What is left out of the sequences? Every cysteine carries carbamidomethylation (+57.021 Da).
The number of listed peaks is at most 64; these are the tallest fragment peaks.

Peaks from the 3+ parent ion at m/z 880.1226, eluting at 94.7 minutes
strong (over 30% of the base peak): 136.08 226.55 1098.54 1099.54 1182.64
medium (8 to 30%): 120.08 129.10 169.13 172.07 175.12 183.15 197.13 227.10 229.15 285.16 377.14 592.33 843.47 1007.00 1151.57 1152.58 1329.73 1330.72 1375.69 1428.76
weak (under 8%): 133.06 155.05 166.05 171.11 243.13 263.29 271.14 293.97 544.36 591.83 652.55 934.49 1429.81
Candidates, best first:
* GNYSFGLTEQLVFPEISPDQIKR - high, 90%
Molecular formula: C120H184N30O37
Calculated monoisotopic mass: 2637.3439 Da
Share of listed intensity explained: 39%
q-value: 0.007
Source protein: Large ribosomal subunit protein uL5 (rplE, A0ABX5QRQ0)
Neutral mass: 2637.346 Da
Order not shown by the fragments: G1-N2, Y3-L11, P14-I16, S17-D19, Q20-K22
Identified fragments: {"y10+": 1182.64, "imm. Y": 136.08, "imm. F": 120.08, "y11+ M+1": 1330.72, "y11+": 1329.73, "b2+": 172.07, "y7+": 843.47, "y12+": 1428.76, "y10++ M+1": 592.33, "y1+": 175.12, "y4+": 544.36, "b2-NH3+": 155.05, "y10++": 591.83}

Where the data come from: Sample from Fervidobacterium changbaicum. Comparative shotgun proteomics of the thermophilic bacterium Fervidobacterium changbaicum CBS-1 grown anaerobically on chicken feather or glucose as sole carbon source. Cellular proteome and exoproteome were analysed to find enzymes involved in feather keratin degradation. Bead-beating protein extraction, short SDS-PAGE migration, single band excision, cysteine alkylation, trypsin digestion; Exploris 480 data-dependent acquisition, label-free spectral counting. Experimental condition: strain: CBS-1; genome: CP026721. Digestion of the proteins employed trypsin. Instrument: Orbitrap Exploris 480.